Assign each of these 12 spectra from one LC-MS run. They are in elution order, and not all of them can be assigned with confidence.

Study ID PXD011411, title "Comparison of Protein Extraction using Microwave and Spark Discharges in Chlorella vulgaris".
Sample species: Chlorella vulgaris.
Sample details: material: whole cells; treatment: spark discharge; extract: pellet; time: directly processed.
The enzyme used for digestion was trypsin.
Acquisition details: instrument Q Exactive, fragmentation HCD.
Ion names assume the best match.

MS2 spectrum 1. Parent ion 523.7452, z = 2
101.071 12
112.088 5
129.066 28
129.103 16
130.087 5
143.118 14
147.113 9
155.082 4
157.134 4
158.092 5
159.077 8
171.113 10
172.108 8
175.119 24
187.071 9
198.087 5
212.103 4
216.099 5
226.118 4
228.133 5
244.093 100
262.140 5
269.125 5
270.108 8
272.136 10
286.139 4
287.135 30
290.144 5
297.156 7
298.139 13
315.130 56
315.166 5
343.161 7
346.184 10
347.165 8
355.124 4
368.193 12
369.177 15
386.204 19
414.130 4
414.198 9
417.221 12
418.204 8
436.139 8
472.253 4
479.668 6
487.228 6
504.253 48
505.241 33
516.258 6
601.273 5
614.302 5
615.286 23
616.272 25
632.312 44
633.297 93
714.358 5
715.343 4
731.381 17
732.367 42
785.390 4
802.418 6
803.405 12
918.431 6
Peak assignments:
175.12: y(1)
290.14: y(2)
347.17: y(3)
418.20: y(4)
505.24: y(5)
633.30: y(6)
732.37: y(7)
803.41: y(8)
918.43: y(9)
129.07: b(2)
244.09: b(3)
315.13: b(4)
414.20: b(5)
158.09: y(1)-NH3
272.14: y(2)-H2O
487.23: y(5)-H2O
615.29: y(6)-H2O
616.27: y(6)-NH3
714.36: y(7)-H2O
715.34: y(7)-NH3
785.39: y(8)-H2O
101.07: a(2)
216.10: a(3)
287.14: a(4)
386.20: a(5)
143.12: int AV-CO
159.08: int SA
171.11: int AV
187.07: int DA
228.13: int VQ
286.14: int DAV
297.16: int VQS-H2O
315.17: int VQS
343.16: int GDAV
112.09: immonium R-NH3
Interpretation: AGDAVQSAGN(deam)R
ID confidence: low
Competing matches: AGDAVQ(deam)SAGNR [low]

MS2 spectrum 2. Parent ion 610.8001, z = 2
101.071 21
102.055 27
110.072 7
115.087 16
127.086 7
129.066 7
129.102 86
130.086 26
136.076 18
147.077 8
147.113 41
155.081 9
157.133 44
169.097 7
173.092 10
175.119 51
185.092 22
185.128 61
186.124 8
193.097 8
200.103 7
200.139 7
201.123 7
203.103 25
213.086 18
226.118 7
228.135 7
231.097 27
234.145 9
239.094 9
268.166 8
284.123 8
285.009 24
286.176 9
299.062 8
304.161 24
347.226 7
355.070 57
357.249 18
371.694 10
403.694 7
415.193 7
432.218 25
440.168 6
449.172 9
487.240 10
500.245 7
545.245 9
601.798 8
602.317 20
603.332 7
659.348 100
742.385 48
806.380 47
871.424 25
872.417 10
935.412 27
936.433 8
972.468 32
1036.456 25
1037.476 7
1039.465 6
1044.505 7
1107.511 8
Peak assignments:
175.12: y(1)
304.16: y(2)
432.22: y(3)
602.32: y(5)
659.35: y(6)
806.38: y(7)
403.69: y(7)^2
935.41: y(8)
1107.51: y(10)
185.13: b(2)
286.18: b(3)
415.19: y(3)-NH3
742.39: y(7)-CH4SO
371.69: y(7)-CH4SO^2
871.42: y(8)-CH4SO
972.47: y(9)-CH4SO
545.25: y(10)-H2O^2
268.17: b(3)-H2O
157.13: a(2)
601.80: p-H2O^2
228.14: int GGL
449.17: int ATEM(ox)
101.07: immonium Q
102.06: immonium E
Interpretation: LATEM(ox)GGLQER
ID confidence: high
Competing matches: none close

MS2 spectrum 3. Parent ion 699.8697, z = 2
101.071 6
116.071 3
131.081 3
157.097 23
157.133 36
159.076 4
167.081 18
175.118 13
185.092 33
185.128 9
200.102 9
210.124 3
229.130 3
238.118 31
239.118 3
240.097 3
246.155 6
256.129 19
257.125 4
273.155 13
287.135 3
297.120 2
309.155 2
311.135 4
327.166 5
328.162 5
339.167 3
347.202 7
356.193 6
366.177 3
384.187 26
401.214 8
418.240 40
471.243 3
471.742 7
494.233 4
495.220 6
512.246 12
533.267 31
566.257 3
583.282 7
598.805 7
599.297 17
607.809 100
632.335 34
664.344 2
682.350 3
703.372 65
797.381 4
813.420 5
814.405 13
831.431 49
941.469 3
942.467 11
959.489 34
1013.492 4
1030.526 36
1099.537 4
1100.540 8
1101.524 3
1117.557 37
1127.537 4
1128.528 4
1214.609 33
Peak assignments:
175.12: y(1)
246.16: y(2)
347.20: y(3)
418.24: y(4)
533.27: y(5)
632.34: y(6)
703.37: y(7)
831.43: y(8)
959.49: y(9)
1030.53: y(10)
1117.56: y(11)
1214.61: y(12)
607.81: y(12)^2
664.34: y(13)^2
185.13: b(2)
229.13: y(2)-NH3
401.21: y(4)-NH3
813.42: y(8)-H2O
814.41: y(8)-NH3
941.47: y(9)-H2O
942.47: y(9)-NH3
471.24: y(9)-H2O^2
1013.49: y(10)-NH3
1099.54: y(11)-H2O
1100.54: y(11)-NH3
598.81: y(12)-H2O^2
599.30: y(12)-NH3^2
157.13: a(2)
131.08: int SA-CO
157.10: int PS-CO
159.08: int SA
167.08: int PS-H2O
185.09: int PS
200.10: int AQ
238.12: int PSA-H2O
256.13: int PSA
257.13: int QQ
287.14: int SAQ
328.16: int AQQ
384.19: int PSAQ
512.25: int PSAQQ
583.28: int PSAQQA
101.07: immonium Q
Interpretation: ALPSAQQAVDATAR
ID confidence: high
Competing matches: none close

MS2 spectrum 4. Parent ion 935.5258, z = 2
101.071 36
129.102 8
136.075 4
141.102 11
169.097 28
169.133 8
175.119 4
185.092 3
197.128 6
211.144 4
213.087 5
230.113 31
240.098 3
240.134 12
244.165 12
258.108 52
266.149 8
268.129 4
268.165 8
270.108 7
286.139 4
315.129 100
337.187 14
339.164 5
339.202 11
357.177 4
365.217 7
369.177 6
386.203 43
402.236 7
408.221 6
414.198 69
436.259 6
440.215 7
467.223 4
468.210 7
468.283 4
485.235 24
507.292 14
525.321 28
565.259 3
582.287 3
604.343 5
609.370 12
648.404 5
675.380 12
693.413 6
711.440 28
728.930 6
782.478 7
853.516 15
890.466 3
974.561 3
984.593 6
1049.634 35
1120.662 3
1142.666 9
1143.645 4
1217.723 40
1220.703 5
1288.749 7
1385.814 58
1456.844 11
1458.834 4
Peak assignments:
244.17: y(2)
402.24: y(4)
711.44: y(7)
782.48: y(8)
853.52: y(9)
1049.63: y(11)
525.32: y(11)^2
1120.66: y(12)
1217.72: y(13)
609.37: y(13)^2
1385.81: y(15)
693.41: y(15)^2
1456.84: y(16)
728.93: y(16)^2
258.11: b(2)
315.13: b(3)
414.20: b(4)
485.24: b(5)
582.29: b(6)
129.10: y(1)-H2O
468.28: y(10)-NH3^2
240.10: b(2)-H2O
467.22: b(5)-H2O
101.07: a(1)
230.11: a(2)
386.20: a(4)
141.10: int AP-CO
169.10: int AP
169.13: int PV-CO
197.13: int PV
211.14: int PL
240.13: int APA
266.15: int PAP
268.13: int EGV-H2O
268.17: int VAP
286.14: int EGV
337.19: int APAP
339.20: int VAPA
357.18: int EGVA
365.22: int PAPV
507.29: int PAPVAA
Interpretation: (cam)-AEGVAPAPAPVAAPLVSAPK
ID confidence: low
Competing matches: AE(cam)GVAPAPAPVAAPLVSAPK [very low]

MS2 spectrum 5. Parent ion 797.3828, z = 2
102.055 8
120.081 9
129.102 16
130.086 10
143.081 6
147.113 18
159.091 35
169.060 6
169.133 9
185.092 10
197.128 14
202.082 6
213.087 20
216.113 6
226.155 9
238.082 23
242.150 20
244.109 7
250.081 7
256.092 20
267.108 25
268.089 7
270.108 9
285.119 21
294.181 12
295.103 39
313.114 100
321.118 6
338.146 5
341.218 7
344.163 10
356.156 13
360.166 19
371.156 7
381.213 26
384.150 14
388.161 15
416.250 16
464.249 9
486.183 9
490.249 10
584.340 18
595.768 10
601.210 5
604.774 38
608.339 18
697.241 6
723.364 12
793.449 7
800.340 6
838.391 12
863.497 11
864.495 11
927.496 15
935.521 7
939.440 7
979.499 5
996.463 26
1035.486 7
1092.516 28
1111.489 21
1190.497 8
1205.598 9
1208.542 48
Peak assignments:
147.11: y(1)
490.25: y(4)
1035.49: y(10)
1092.52: y(11)
1205.60: y(12)
202.08: b(3)
388.16: b(4)
129.10: y(1)-H2O
130.09: y(1)-NH3
360.17: a(4)
159.09: immonium W
Interpretation: SGGWLGSGSNSIDLDK at M+1
ID confidence: fairly high
Competing matches: none close

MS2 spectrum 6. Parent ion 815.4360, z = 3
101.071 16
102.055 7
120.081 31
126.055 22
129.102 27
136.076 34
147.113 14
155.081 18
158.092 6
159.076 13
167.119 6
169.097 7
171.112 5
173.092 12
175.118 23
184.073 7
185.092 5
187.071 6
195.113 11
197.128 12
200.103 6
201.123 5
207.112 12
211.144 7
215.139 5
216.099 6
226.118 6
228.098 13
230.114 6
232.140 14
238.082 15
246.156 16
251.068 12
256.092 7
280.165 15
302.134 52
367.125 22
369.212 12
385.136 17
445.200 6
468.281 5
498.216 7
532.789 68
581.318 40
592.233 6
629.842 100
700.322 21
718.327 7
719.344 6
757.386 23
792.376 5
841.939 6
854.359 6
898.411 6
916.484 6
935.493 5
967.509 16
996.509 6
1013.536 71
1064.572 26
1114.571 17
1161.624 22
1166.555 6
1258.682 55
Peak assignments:
175.12: y(1)
246.16: y(2)
757.39: y(7)
967.51: y(9)
1064.57: y(10)
532.79: y(10)^2
1161.62: y(11)
581.32: y(11)^2
1258.68: y(12)
629.84: y(12)^2
445.20: b(5)
718.33: b(8)
158.09: y(1)-NH3
228.10: b(3)-H2O
700.32: b(8)-H2O
155.08: int TA-H2O
159.08: int SA
167.12: int PP-CO
171.11: int AV
173.09: int TA
185.09: int PS
195.11: int PP
197.13: int VP
200.10: int AQ
201.12: int VT
211.14: int PI
216.10: int QS
230.11: int SAA
369.21: int PVTA
468.28: int PVTAV
101.07: immonium Q
102.06: immonium E
Interpretation: SSAAQSSVPVTAVPPPPIPSTPEAR at M+1
ID confidence: fairly high
Competing matches: none close

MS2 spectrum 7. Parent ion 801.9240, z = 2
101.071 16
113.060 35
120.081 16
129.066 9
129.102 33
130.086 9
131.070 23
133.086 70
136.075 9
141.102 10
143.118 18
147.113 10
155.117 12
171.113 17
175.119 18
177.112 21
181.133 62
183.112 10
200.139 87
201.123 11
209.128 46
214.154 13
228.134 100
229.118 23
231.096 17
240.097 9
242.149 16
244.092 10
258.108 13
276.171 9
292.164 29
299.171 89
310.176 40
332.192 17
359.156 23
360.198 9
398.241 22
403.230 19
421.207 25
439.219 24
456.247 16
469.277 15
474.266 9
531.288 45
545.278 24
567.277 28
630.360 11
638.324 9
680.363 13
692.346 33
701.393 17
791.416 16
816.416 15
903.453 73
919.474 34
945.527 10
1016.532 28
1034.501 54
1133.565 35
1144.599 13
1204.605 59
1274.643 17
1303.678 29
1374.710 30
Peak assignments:
175.12: y(1)
360.20: y(3)
545.28: y(5)
692.35: y(6)
791.42: y(7)
919.47: y(8)
1034.50: y(9)
1133.57: y(10)
1204.61: y(11)
1303.68: y(12)
1374.71: y(13)
228.13: b(2)
299.17: b(3)
398.24: b(4)
469.28: b(5)
200.14: a(2)
242.15: int AVA
101.07: immonium Q
120.08: immonium F
Interpretation: NIAVAVDQVFGQGQR at M+1
ID confidence: high
Competing matches: none close

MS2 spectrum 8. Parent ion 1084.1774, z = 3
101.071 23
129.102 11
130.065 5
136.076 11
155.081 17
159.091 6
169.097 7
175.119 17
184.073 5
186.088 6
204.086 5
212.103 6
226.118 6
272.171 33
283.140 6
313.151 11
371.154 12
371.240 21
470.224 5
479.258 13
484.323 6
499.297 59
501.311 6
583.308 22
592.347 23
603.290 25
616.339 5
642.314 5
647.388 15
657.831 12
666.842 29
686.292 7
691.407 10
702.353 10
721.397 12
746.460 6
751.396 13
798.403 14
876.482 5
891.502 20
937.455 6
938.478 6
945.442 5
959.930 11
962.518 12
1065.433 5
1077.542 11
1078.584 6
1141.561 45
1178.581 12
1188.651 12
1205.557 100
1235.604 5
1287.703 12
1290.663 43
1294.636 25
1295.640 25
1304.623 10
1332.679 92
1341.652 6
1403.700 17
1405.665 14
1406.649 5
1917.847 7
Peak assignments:
175.12: y(1)
272.17: y(2)
371.24: y(3)
484.32: y(4)
647.39: y(5)
746.46: y(6)
962.52: y(8)
1077.54: y(9)
1332.68: y(12)
666.84: y(12)^2
1403.70: y(13)
702.35: y(13)^2
470.22: b(4)
583.31: b(5)
751.40: b(7)
959.93: b(18)^2
657.83: y(12)-H2O^2
169.10: b(3)-H2O^2
226.12: int APG
371.15: int PGTD
101.07: immonium Q
136.08: immonium Y
159.09: immonium W
Interpretation: KPEDLPAWN(deam)YDGSSTGQAPGTDSEVYIVPR
ID confidence: medium
Competing matches: KPEDLPAWNYDGSSTGQ(deam)APGTDSEVYIVPR [very low]; KPEDLPAWNYDGSSTGQAPGTDSEVYIVPR at M+1 [very low]

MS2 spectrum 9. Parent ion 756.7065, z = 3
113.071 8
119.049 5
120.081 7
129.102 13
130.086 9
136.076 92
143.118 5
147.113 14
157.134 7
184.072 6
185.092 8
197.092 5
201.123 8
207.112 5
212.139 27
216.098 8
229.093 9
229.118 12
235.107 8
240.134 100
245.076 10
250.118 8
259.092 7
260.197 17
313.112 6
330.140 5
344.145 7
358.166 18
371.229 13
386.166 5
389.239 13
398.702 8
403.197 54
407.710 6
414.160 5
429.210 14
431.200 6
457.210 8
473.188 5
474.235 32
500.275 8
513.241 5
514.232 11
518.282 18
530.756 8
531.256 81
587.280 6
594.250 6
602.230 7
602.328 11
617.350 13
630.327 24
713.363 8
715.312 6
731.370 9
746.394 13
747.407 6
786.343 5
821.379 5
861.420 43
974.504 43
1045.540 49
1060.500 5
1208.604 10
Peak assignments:
147.11: y(1)
260.20: y(2)
389.24: y(3)
518.28: y(4)
617.35: y(5)
746.39: y(6)
861.42: y(7)
974.50: y(8)
1045.54: y(9)
1208.60: y(10)
240.13: b(2)
403.20: b(3)
474.24: b(4)
531.26: b(5)
630.33: b(6)
731.37: b(7)
1060.50: b(10)
129.10: y(1)-H2O
130.09: y(1)-NH3
371.23: y(3)-H2O
500.28: y(4)-H2O
457.21: b(4)-NH3
513.24: b(5)-H2O
514.23: b(5)-NH3
713.36: b(7)-H2O
212.14: a(2)
602.33: a(6)
201.12: int VT
207.11: int YA-CO
216.10: int TN
229.09: int NN
229.12: int LD
235.11: int YA
245.08: int DE
259.09: int EE
330.14: int TNN
344.15: int DEV
473.19: int DEVE
136.08: immonium Y
Interpretation: (+26)-VNYAGVTTNNYALDEVEELK
ID confidence: fairly high
Competing matches: none close

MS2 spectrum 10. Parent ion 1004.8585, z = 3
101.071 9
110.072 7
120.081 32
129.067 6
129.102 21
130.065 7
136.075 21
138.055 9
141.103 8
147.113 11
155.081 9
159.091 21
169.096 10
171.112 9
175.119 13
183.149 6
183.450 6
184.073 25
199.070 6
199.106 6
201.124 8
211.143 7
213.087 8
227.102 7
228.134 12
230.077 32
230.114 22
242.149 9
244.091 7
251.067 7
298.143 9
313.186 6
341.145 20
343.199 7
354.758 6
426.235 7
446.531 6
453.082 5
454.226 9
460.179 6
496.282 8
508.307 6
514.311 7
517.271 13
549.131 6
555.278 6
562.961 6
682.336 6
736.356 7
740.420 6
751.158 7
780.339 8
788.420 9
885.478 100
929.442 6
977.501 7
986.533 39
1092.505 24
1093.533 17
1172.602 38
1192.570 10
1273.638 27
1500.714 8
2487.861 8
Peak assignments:
175.12: y(1)
517.27: y(4)
788.42: y(7)
885.48: y(8)
986.53: y(9)
1172.60: y(10)
1273.64: y(11)
171.11: b(2)
341.15: int PEN
343.20: int LTQ
454.23: int PENL
555.28: int PENLT
101.07: immonium Q
159.09: immonium W
Interpretation: GLTQLLEQAQTTPENLTWTPATVVENR at M+2
ID confidence: fairly high
Competing matches: none close

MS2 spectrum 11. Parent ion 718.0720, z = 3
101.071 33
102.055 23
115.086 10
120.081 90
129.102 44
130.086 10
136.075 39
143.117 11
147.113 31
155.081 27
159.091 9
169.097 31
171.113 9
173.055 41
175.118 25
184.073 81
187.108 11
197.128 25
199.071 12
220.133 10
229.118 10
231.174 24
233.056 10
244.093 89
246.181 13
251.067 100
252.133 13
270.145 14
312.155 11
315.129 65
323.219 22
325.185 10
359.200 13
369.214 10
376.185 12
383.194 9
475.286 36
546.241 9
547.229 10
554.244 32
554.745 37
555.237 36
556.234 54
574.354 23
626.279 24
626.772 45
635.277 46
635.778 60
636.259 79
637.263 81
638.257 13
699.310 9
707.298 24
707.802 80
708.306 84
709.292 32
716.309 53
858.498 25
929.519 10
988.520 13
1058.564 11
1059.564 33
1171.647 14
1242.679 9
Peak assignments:
147.11: y(1)
246.18: y(2)
475.29: y(4)
574.35: y(5)
858.50: y(8)
1058.56: y(10)
1171.65: y(11)
173.06: b(2)
244.09: b(3)
315.13: b(4)
129.10: y(1)-H2O
130.09: y(1)-NH3
101.07: immonium Q
102.06: immonium E
1059.56: y(10) 13C
Interpretation: DGAALPATVIALEAGNIVTQVK at M+1
ID confidence: fairly high
Competing matches: none close

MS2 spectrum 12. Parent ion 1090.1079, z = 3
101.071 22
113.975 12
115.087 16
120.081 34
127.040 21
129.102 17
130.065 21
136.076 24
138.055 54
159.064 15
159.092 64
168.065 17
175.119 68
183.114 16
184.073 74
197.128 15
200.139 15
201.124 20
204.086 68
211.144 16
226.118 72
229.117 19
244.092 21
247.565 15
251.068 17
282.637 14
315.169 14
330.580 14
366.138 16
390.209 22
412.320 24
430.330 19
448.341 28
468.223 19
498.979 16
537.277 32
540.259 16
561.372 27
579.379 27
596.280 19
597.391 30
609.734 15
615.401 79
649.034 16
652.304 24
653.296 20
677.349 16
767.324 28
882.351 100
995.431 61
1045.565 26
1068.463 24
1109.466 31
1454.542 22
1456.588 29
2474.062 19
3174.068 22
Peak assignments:
175.12: y(1)
390.21: y(3)
537.28: y(4)
652.30: y(5)
767.32: y(6)
882.35: y(7)
995.43: y(8)
1109.47: y(9)
1454.54: y(12)
1068.46: b(9)
101.07: immonium Q
120.08: immonium F
159.09: immonium W
Interpretation: DEDPQNQQLWEQDWDDDNIDDDFSQR at M+2
ID confidence: fairly high
Competing matches: none close